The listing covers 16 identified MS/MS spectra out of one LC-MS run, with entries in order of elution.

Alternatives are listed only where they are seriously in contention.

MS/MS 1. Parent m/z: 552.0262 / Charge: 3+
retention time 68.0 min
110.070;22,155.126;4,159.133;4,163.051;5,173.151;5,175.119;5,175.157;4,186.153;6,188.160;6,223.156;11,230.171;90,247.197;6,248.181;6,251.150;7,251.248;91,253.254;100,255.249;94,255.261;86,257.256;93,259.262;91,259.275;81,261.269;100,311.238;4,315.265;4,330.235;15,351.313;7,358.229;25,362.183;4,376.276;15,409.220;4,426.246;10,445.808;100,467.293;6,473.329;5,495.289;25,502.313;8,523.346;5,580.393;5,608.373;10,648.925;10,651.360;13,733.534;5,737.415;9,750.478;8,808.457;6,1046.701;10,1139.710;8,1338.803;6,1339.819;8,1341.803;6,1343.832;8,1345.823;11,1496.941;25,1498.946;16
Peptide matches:
1. (tmt)-QHIEALK(tmt)K(tmt) [highly likely, 90%]
Modifications: a TMT 6/10/11-plex tag on the N-terminus, a TMT 6/10/11-plex tag on K7 and a TMT 6/10/11-plex tag on K8 | Matched intensity: 19%
Fragment annotation: 230.171 [whole tag], 358.229 [b1], 495.289 [b2], 110.070 [immonium H], 376.276 [y1], 330.235 [a1], 608.373 [b3], 1046.701 [y5], 648.925 [y7(2+)], 737.415 [b4], 808.457 [b5], 467.293 [a2], 580.393 [y6(2+)], 733.534 [y2]

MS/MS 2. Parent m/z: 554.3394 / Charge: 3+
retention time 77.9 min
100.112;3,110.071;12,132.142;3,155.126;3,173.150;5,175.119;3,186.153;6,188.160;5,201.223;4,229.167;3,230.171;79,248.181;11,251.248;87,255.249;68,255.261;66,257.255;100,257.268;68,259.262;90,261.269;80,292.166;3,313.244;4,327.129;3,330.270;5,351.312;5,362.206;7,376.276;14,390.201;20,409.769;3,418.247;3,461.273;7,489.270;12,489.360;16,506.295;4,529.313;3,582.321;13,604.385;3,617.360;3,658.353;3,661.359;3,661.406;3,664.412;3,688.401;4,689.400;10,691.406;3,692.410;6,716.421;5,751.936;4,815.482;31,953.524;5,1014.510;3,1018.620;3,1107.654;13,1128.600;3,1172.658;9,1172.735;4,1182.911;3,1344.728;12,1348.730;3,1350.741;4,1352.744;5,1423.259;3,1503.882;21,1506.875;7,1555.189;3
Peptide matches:
1. (tmt)-C(cam)VK(tmt)PNDLK(tmt) [highly likely, 90%]
Modifications: a TMT 6/10/11-plex tag on the N-terminus, carbamidomethylation on C1, a TMT 6/10/11-plex tag on K3 and a TMT 6/10/11-plex tag on K8 | Matched intensity: 20%
Fragment annotation: 230.171 [whole tag], 815.482 [y5], 390.201 [b1], 489.360 [y2], 376.276 [y1], 489.270 [b2], 1172.658 [b6], 461.273 [a2], 362.206 [a1], 1172.735 [y6], 604.385 [y3], 529.313 [b5(2+)]

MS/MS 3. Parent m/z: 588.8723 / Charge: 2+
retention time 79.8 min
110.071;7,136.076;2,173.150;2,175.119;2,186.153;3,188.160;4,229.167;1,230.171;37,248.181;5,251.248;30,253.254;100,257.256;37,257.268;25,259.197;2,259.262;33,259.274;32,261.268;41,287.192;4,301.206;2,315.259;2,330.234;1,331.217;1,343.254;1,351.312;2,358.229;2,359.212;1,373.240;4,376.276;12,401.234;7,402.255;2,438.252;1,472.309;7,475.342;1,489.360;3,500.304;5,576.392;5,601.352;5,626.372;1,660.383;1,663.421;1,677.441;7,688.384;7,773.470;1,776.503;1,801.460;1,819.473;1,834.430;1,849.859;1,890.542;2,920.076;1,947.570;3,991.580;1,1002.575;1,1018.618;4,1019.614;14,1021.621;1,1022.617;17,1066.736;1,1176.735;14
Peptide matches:
1. (tmt)-GNVTSLK(tmt) [highly likely, 90%]
Modifications: a TMT 6/10/11-plex tag on the N-terminus and a TMT 6/10/11-plex tag on K7 | Matched intensity: 24%
Fragment annotation: 230.171 [whole tag], 1176.735 [prec], 376.276 [y1], 472.309 [a3], 688.384 [b5], 401.234 [b2], 677.441 [y4], 576.392 [y3], 500.304 [b3], 601.352 [b4], 373.240 [a2], 287.192 [b1], 489.360 [y2], 259.197 [a1], 776.503 [y5], 801.460 [b6], 773.470 [a6]

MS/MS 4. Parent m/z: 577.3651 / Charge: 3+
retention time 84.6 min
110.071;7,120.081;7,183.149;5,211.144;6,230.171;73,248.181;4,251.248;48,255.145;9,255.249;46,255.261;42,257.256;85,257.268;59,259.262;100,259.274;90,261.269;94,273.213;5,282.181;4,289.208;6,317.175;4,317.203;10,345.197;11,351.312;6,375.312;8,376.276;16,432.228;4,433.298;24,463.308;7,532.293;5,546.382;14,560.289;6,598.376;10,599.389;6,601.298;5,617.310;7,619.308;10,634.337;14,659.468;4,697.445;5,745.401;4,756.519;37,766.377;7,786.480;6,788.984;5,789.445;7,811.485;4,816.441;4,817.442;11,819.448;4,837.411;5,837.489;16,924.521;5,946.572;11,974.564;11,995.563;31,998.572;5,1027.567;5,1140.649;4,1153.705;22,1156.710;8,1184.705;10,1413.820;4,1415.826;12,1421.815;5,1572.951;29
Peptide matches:
1. (tmt)-DSQGK(tmt)PLIGK(tmt) [highly likely, 90%]
Modifications: a TMT 6/10/11-plex tag on the N-terminus, a TMT 6/10/11-plex tag on K5 and a TMT 6/10/11-plex tag on K10 | Matched intensity: 22%
Fragment annotation: 230.171 [whole tag], 756.519 [y5], 433.298 [y2], 376.276 [y1], 546.382 [y3], 974.564 [b5], 345.197 [b1], 946.572 [a5], 1184.705 [b7], 317.203 [a1], 1156.710 [a7], 617.310 [b4], 560.289 [b3], 532.293 [a3], 659.468 [y4], 432.228 [b2]

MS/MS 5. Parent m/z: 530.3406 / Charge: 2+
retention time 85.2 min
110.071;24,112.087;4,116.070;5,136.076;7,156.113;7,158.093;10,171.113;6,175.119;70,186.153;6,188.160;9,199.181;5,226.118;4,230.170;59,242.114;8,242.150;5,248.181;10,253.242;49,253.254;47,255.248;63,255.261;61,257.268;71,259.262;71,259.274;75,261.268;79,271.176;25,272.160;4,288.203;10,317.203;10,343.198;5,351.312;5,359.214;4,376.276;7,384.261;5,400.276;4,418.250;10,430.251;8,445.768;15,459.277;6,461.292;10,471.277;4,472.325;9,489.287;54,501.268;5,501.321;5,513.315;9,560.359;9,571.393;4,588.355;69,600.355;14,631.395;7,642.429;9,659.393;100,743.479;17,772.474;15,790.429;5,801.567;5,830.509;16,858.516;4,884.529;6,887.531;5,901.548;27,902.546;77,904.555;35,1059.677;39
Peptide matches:
1. (tmt)-STAVAIIR [almost certain, 99%]
Modifications: a TMT 6/10/11-plex tag on the N-terminus | Matched intensity: 39%
Fragment annotation: 659.393 [b5], 175.119 [y1], 588.355 [b4], 230.170 [whole tag], 489.287 [b3], 1059.677 [prec], 271.176 [y2-17], 743.479 [y7], 772.474 [b6], 158.093 [y1-17], 418.250 [b2], 461.292 [a3], 288.203 [y2], 317.203 [b1], 642.429 [y6], 560.359 [a4], 472.325 [y4], 631.395 [a5], 384.261 [y3-17], 343.198 [int. TAVA], 242.150 [int. AVA], 272.160 [int. TAV], 571.393 [y5], 112.087 [immonium R-17], 471.277 [b3-18]

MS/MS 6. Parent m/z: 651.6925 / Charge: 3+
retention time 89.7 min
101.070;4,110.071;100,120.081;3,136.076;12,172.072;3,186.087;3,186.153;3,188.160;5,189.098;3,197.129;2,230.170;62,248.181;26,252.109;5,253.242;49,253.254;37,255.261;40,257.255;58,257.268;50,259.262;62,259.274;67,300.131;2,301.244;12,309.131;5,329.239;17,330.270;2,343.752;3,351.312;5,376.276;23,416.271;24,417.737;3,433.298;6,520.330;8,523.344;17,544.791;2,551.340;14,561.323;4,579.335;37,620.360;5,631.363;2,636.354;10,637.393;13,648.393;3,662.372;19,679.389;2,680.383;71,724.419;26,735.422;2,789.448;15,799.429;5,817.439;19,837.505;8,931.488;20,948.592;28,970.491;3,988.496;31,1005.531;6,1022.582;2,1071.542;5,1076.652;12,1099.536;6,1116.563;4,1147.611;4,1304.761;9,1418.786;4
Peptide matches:
1. (tmt)-VSYTHNGQLSNFK(tmt) [almost certain, 99%]
Modifications: a TMT 6/10/11-plex tag on the N-terminus and a TMT 6/10/11-plex tag on K13 | Matched intensity: 51%
Fragment annotation: 110.071 [immonium H], 680.383 [b4], 230.170 [whole tag], 579.335 [b3], 724.419 [y4], 416.271 [b2], 376.276 [y1], 931.488 [b6], 662.372 [b4-18], 817.439 [b5], 329.239 [b1], 523.344 [y2], 789.448 [a5], 551.340 [a3], 637.393 [y3], 136.076 [immonium Y], 301.244 [a1], 837.505 [y5], 1099.536 [b8-17], 620.360 [y3-17], 309.131 [int. HNG], 252.109 [int. HN], 799.429 [b5-18], 101.070 [immonium Q], 1116.563 [b8], 561.323 [b3-18], 120.081 [immonium F], 172.072 [int. NG], 186.087 [int. GQ], 970.491 [b7-18], 300.131 [int. NGQ], 1022.582 [y7]

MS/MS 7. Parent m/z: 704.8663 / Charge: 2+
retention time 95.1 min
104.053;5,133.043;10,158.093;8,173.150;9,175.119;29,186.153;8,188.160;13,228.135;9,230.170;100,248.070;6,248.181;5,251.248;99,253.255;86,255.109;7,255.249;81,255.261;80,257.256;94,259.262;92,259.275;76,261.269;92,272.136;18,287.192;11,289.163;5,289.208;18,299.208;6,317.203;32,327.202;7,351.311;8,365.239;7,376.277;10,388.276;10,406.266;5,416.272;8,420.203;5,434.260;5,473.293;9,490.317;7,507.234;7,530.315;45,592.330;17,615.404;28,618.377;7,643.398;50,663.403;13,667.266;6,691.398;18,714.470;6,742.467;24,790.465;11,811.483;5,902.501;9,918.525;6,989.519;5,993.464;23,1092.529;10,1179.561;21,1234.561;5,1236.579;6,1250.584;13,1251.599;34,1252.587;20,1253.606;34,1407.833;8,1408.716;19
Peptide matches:
1. (tmt)-SVGGIVC(cam)SMNR [almost certain, 99%]
Modifications: a TMT 6/10/11-plex tag on the N-terminus and carbamidomethylation on C7 | Matched intensity: 31%
Fragment annotation: 230.170 [whole tag], 643.398 [b5], 530.315 [b4], 317.203 [b1], 175.119 [y1], 615.404 [a5], 742.467 [b6], 993.464 [y9], 289.208 [a1], 272.136 [y2-17], 133.043 [immonium C(cam)], 1092.529 [y10], 388.276 [a2], 473.293 [b3], 228.135 [int. GGI], 902.501 [b7], 416.272 [b2], 158.093 [y1-17], 507.234 [y4], 327.202 [int. VGGI], 714.470 [a6], 667.266 [y5], 289.163 [y2], 104.053 [immonium M], 420.203 [y3]

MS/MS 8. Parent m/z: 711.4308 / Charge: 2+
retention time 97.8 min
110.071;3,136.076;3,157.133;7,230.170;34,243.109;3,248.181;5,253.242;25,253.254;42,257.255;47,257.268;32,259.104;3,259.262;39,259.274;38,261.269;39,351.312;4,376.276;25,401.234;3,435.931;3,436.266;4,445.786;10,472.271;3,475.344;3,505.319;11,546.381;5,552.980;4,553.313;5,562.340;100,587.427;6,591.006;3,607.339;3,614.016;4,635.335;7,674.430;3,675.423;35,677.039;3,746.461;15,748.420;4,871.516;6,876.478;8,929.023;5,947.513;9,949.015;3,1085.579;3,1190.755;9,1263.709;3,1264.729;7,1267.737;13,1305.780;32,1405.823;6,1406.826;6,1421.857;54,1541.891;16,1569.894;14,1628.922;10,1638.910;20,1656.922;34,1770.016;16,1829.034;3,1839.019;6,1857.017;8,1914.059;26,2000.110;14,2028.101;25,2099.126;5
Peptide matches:
1. (tmt)-GNAYLQAVK(tmt) [highly likely, 90%]
Modifications: a TMT 6/10/11-plex tag on the N-terminus and a TMT 6/10/11-plex tag on K9 | Matched intensity: 17%
Fragment annotation: 1421.857 [prec], 230.170 [whole tag], 376.276 [y1], 947.513 [b7], 876.478 [b6], 635.335 [b4], 546.381 [y3], 748.420 [b5], 475.344 [y2], 607.339 [a4], 472.271 [b3], 401.234 [b2], 136.076 [immonium Y]

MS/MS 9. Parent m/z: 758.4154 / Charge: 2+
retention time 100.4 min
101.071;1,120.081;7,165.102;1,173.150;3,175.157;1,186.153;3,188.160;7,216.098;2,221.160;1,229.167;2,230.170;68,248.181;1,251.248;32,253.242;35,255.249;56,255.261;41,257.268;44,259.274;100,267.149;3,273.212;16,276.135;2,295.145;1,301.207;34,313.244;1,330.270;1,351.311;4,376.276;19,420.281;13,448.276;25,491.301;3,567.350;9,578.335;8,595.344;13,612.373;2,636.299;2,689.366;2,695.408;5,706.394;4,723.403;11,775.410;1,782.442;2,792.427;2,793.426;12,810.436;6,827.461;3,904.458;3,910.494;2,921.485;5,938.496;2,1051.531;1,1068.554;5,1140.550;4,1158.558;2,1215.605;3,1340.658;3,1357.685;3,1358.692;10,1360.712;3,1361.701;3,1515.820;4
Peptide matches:
1. (tmt)-AFFQSQSDK(tmt) [almost certain, 99%]
Modifications: a TMT 6/10/11-plex tag on the N-terminus and a TMT 6/10/11-plex tag on K9 | Matched intensity: 43%
Fragment annotation: 230.170 [whole tag], 301.207 [b1], 448.276 [b2], 376.276 [y1], 273.212 [a1], 420.281 [a2], 595.344 [b3], 793.426 [y5], 723.403 [b4], 567.350 [a3], 578.335 [y3], 120.081 [immonium F], 810.436 [b5], 695.408 [a4], 1068.554 [y7], 921.485 [y6], 1515.820 [prec], 706.394 [y4], 1140.550 [b8], 491.301 [y2], 904.458 [y6-17], 938.496 [b6], 689.366 [y4-17], 910.494 [a6], 782.442 [a5], 792.427 [b5-18], 101.071 [immonium Q], 775.410 [y5-18], 1051.531 [y7-17]

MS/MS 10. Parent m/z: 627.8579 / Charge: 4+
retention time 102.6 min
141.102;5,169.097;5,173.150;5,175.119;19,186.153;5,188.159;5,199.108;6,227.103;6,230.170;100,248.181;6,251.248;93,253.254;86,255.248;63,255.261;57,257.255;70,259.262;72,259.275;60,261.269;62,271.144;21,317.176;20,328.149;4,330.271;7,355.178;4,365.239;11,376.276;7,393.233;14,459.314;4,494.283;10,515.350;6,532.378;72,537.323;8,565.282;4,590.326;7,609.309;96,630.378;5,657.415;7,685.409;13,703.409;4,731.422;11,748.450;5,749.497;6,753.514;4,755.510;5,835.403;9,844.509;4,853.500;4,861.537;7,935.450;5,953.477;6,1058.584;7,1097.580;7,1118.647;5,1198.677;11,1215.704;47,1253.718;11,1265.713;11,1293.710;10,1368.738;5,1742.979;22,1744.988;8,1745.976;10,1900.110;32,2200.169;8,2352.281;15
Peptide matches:
1. (tmt)-YTDPETK(tmt)PAWITDK(tmt)R [almost certain, 99%]
Modifications: a TMT 6/10/11-plex tag on the N-terminus, a TMT 6/10/11-plex tag on K7 and a TMT 6/10/11-plex tag on K14 | Matched intensity: 38%
Fragment annotation: 230.170 [whole tag], 609.309 [b3], 532.378 [y2], 1215.704 [y8], 1900.110 [y12], 175.119 [y1], 393.233 [b1], 685.409 [int. PETK(tmt)], 1265.713 [a7], 731.422 [y4-17], 365.239 [a1], 1198.677 [y8-17], 494.283 [b2], 1293.710 [b7], 835.403 [b5], 861.537 [y5], 515.350 [y2-17], 748.450 [y4], 630.378 [y3-17], 1118.647 [y7], 328.149 [int. PET], 853.500 [int. PETK(tmt)PA], 355.178 [int. PAW], 844.509 [y5-17]

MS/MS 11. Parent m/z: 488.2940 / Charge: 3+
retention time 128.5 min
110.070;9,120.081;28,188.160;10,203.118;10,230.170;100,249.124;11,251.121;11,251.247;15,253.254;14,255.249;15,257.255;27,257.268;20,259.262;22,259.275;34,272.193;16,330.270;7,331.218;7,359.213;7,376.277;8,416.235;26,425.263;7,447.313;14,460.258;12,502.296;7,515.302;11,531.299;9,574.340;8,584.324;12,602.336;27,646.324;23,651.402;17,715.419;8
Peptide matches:
1. (tmt)-ADVSLPGFAK(tmt) [almost certain, 99%]
Modifications: a TMT 6/10/11-plex tag on the N-terminus and a TMT 6/10/11-plex tag on K10 | Matched intensity: 47%
Fragment annotation: 230.170 [whole tag], 120.081 [immonium F], 602.336 [b4], 416.235 [b2], 651.402 [y4], 447.313 [y2], 584.324 [b4-18], 515.302 [b3], 715.419 [b5], 376.277 [y1], 574.340 [a4]

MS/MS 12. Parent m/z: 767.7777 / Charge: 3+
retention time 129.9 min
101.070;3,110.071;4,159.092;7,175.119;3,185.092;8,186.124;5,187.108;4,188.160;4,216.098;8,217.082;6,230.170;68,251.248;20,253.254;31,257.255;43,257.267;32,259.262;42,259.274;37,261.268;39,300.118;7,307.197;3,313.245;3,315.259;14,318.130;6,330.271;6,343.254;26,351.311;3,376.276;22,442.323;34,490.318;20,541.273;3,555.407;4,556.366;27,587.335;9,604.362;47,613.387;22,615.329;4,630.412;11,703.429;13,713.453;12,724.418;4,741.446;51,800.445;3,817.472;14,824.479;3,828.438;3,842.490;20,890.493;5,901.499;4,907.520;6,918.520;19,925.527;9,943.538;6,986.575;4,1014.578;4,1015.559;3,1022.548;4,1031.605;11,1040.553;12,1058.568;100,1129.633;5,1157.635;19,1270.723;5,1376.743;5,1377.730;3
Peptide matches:
1. (tmt)-IVNGQTTDVILTNVNNK(tmt) [almost certain, 99%]
Modifications: a TMT 6/10/11-plex tag on the N-terminus and a TMT 6/10/11-plex tag on K17 | Matched intensity: 64%
Fragment annotation: 1058.568 [b8], 230.170 [whole tag], 741.446 [b5], 604.362 [y3], 442.323 [b2], 556.366 [b3], 343.254 [b1], 613.387 [b4], 376.276 [y1], 490.318 [y2], 842.490 [b6], 918.520 [y6], 1157.635 [b9], 315.259 [a1], 817.472 [y5], 703.429 [y4], 713.453 [a5], 1040.553 [b8-18], 1031.605 [y7], 925.527 [b7-18], 587.335 [y3-17], 216.098 [int. TN], 300.118 [int. TTD-18], 318.130 [int. TTD], 217.082 [int. TD], 943.538 [b7], 1270.723 [b10], 1014.578 [y7-17], 724.418 [b5-17], 901.499 [y6-17], 800.445 [y5-17], 824.479 [b6-18], 101.070 [immonium Q]

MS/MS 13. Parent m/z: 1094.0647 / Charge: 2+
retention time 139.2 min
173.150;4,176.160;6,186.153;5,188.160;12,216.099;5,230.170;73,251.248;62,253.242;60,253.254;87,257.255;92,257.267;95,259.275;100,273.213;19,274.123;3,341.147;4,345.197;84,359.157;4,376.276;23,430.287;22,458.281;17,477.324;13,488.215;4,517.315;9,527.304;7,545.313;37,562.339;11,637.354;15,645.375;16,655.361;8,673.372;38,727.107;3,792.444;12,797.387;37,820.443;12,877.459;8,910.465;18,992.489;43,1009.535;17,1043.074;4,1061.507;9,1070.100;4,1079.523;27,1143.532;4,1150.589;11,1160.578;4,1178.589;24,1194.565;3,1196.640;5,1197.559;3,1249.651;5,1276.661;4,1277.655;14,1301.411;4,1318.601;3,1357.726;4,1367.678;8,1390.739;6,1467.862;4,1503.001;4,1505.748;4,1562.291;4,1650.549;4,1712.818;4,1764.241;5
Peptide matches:
1. (tmt)-DLSQFGDSVVIC(cam)C(cam)TK(tmt) [almost certain, 99%]
Modifications: a TMT 6/10/11-plex tag on the N-terminus, carbamidomethylation on C12, carbamidomethylation on C13 and a TMT 6/10/11-plex tag on K15 | Matched intensity: 49%
Fragment annotation: 345.197 [b1], 230.170 [whole tag], 992.489 [b7], 673.372 [b4], 545.313 [b3], 797.387 [y4], 1079.523 [b8], 1178.589 [b9], 376.276 [y1], 430.287 [a2], 910.465 [y5], 458.281 [b2], 1009.535 [y6], 645.375 [a4], 637.354 [y3], 1277.655 [b10], 477.324 [y2], 792.444 [a5], 820.443 [b5], 1150.589 [a9], 517.315 [a3], 1061.507 [b8-18], 655.361 [b4-18], 877.459 [b6], 1367.678 [y10], 527.304 [b3-18], 1390.739 [b11], 1712.818 [y13-17], 1160.578 [b9-18], 359.157 [int. GDSV]

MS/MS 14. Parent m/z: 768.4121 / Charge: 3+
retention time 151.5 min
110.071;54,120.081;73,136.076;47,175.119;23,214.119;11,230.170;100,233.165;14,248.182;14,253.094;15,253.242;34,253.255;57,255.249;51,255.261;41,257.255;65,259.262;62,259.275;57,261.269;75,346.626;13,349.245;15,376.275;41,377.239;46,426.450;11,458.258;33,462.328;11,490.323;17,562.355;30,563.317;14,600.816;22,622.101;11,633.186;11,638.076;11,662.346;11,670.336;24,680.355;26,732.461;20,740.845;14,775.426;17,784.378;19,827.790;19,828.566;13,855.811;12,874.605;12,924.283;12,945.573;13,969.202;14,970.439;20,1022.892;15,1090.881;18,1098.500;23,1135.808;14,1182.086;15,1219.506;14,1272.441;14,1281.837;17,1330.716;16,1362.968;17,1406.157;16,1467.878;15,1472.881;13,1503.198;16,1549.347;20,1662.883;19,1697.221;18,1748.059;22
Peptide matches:
1. (tmt)-NNPDNEGQFINVGLWK(tmt) [almost certain, 99%]
Modifications: a TMT 6/10/11-plex tag on the N-terminus and a TMT 6/10/11-plex tag on K16 | Matched intensity: 24%
Fragment annotation: 230.170 [whole tag], 120.081 [immonium F], 376.275 [y1], 458.258 [b2], 562.355 [y2], 670.336 [b4], 1098.500 [b8], 970.439 [b7], 732.461 [y4], 784.378 [b5], 945.573 [y6]

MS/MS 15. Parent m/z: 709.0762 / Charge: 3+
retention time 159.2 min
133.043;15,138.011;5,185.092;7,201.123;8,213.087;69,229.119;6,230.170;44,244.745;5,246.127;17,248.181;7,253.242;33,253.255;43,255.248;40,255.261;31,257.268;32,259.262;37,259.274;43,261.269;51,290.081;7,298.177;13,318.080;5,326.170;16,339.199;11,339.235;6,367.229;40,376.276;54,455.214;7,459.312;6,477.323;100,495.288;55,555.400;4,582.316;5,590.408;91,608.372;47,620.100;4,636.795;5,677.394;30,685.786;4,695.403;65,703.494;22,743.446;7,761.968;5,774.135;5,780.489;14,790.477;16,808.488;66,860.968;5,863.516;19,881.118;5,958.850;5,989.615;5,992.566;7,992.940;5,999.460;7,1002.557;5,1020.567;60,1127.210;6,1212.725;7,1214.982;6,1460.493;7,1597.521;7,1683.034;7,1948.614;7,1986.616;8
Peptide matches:
1. (tmt)-HQISLPDIEC(cam)LLTK(tmt) [almost certain, 99%]
Modifications: a TMT 6/10/11-plex tag on the N-terminus, carbamidomethylation on C10 and a TMT 6/10/11-plex tag on K14 | Matched intensity: 65%
Fragment annotation: 477.323 [y2], 590.408 [y3], 213.087 [int. PD], 808.488 [b5], 695.403 [b4], 1020.567 [b7], 495.288 [b2], 376.276 [y1], 608.372 [b3], 230.170 [whole tag], 367.229 [b1], 677.394 [b4-18], 703.494 [y4], 863.516 [y5], 790.477 [b5-18], 326.170 [int. LPD], 133.043 [immonium C(cam)], 780.489 [a5], 298.177 [int. SLP], 339.199 [b4-18(2+)], 201.123 [int. IS], 992.566 [y6], 185.092 [int. PD-28], 455.214 [int. PDIE], 290.081 [int. EC(cam)], 459.312 [y2-18], 229.119 [int. DI], 339.235 [a1], 1002.557 [b7-18]

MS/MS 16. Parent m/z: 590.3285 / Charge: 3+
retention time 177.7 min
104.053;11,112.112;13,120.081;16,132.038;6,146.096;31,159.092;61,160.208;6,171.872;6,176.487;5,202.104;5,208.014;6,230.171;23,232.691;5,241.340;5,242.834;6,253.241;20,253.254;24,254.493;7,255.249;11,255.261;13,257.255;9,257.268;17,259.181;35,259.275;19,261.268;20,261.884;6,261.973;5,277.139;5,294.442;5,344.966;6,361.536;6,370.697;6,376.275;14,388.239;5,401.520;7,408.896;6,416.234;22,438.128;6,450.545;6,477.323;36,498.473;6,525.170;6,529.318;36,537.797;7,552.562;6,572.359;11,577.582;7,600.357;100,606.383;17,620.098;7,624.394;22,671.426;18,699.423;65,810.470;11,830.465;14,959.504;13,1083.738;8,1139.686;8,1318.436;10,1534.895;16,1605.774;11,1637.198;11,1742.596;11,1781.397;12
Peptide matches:
1. (tmt)-GEIAVMEWFTK(tmt) [almost certain, 99%]
Modifications: a TMT 6/10/11-plex tag on the N-terminus and a TMT 6/10/11-plex tag on K11 | Matched intensity: 52%
Fragment annotation: 600.357 [b4], 699.423 [b5], 159.092 [immonium W], 529.318 [b3], 477.323 [y2], 230.171 [whole tag], 416.234 [b2], 624.394 [y3], 671.426 [a5], 606.383 [y3-18], 120.081 [immonium F], 376.275 [y1], 830.465 [b6], 959.504 [b7], 572.359 [a4], 104.053 [immonium M], 810.470 [y4], 388.239 [a2]

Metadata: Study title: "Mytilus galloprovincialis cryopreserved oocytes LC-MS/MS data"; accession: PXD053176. The material is from Mytilus galloprovincialis. Sample details: material: oocytes; multiplexed conditions: seawater control, DMSO 1.5 M, ethylene glycol 1.5 M, each cryoprotectant with flash freezing or monitored slow freezing; fraction: 6. Proteolytic enzyme: trypsin. Instrument for these spectra: LTQ Orbitrap Elite.